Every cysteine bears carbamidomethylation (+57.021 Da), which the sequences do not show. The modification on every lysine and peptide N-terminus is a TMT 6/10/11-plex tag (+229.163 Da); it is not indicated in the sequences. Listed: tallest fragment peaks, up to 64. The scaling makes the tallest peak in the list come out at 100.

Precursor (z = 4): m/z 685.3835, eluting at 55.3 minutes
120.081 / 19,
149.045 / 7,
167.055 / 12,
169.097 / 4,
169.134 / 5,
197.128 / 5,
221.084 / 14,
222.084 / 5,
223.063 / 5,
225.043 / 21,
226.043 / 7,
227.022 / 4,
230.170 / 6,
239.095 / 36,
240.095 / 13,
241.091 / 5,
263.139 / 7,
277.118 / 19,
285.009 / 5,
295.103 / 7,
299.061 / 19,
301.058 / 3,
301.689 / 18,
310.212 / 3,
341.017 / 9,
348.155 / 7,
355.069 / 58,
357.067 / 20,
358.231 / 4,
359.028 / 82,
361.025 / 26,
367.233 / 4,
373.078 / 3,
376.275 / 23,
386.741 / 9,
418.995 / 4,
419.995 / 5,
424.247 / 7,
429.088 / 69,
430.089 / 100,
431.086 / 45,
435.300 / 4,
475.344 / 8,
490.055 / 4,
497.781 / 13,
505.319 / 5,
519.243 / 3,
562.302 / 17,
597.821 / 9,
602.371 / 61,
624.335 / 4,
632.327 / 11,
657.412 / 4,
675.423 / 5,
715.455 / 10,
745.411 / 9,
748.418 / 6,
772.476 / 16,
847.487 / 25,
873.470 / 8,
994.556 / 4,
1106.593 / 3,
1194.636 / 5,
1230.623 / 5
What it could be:
- CELIQLDEPVLAQDLPAEVK, 0.90
PTMs: only the fixed ones | Chemical formula: C116[13C]8H206N26[15N]2O38S | Calculated mass: 2737.4978 Da | Precursor error: +2.6 ppm | Intensity explained: 11% | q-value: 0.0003 | Protein's organism: Oceanidesulfovibrio marinus | Precursor neutral mass: 2737.505 Da
Annotated peaks: {"cleaved tag": 230.170, "y1": 376.275, "y5²⁺": 386.741, "y2": 475.344, "b2": 519.243, "b3": 632.327, "y4-H2O": 657.412, "y4": 675.423, "b4": 745.411, "y5": 772.476, "b5": 873.470, "b8": 1230.623}

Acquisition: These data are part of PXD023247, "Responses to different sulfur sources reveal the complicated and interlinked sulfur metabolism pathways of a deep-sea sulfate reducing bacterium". Sample species: Oceanidesulfovibrio marinus. Experimental condition: run type: fraction series; strain: CS1; material: cells. Cleaved with trypsin. Mass spectrometer Q Exactive Plus, fragmentation HCD.